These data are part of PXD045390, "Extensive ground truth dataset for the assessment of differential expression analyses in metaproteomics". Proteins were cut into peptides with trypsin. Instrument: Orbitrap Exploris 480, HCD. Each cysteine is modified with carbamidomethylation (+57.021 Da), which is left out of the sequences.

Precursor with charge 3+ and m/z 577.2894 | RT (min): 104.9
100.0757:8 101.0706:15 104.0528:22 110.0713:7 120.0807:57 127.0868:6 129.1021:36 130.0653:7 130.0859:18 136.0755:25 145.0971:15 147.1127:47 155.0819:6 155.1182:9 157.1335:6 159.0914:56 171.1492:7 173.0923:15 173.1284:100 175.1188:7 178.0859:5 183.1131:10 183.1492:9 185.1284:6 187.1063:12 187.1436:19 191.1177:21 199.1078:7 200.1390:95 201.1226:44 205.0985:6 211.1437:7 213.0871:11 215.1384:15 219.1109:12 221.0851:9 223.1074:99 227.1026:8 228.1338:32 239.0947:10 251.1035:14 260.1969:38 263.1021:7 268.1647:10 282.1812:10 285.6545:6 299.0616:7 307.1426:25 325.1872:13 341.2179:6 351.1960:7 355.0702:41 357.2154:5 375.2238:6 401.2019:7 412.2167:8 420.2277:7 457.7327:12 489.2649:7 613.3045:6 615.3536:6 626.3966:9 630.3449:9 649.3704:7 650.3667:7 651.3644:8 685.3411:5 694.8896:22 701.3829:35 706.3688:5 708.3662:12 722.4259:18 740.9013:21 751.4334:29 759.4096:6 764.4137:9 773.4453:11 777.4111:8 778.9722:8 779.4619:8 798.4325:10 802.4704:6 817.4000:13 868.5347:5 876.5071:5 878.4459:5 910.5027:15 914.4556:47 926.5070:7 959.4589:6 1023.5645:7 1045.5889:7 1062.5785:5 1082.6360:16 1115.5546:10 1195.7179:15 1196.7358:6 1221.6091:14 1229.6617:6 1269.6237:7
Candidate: FAPLNSWPDNVNLDK (fairly confident, 90%)
Cleavages seen: 6 of 14
Precursor neutral mass: 1728.846 Da
Assignments:
y(1): 147.11
y(3): 375.22
y(4): 489.26
y(7): 817.40
y(8): 914.46
y(8)++: 457.73
b(2): 219.11
y(1)-H2O: 129.10
y(1)-NH3: 130.09
y(3)-H2O: 357.22
y(6)-NH3: 685.34
b(6)-NH3: 613.30
a(2): 191.12
imm F: 120.08
imm W: 159.09
Probable second peptide in the scan: NILGGVIFREPIICK/3 at m/z 577.00, with b(2) 228.13, y(2) 307.14, b(3) 341.22, y(3) 420.23, y(6) 759.41, y(8) 1062.58